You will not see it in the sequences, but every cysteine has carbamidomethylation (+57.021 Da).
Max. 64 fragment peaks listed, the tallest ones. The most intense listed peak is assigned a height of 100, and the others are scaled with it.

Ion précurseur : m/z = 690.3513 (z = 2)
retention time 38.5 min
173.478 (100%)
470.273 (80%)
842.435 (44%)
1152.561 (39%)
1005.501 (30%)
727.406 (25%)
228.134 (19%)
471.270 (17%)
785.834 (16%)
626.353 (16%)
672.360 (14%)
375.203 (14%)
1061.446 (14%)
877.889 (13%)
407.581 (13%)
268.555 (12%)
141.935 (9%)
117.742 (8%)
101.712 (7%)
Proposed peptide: LNFYDTGVPPTR
Assignment confidence: near certain, 99%
Modifications: none | Chemical formula: C63H94N16O19 | Precursor mass error: -0.0 ppm | Intensity explained: 54% | Backbone bonds with an ion: 6 of 11 | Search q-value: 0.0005 | Protein: Nucleolar protein 56 (nop56, B6K2A9) | Location: 408-419 | Taxon: Schizosaccharomyces japonicus
Fragment matches: y4 at 470.273 | y6 at 626.353 | y7 at 727.406 | y8 at 842.435 | y9 at 1005.501 | y10 at 1152.561 | b2 at 228.134 | b3 at 375.203

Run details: In terms of species, the sample is from Schizosaccharomyces japonicus. Conditions of this sample: material: vegetative cells; genotype: parental strain (untagged); treatment: no bait (parental control); extract: streptavidin enrichment of biotinylated proteins. Digestion protease: trypsin. The fragmentation method was HCD, and the measurements were made on Orbitrap Fusion.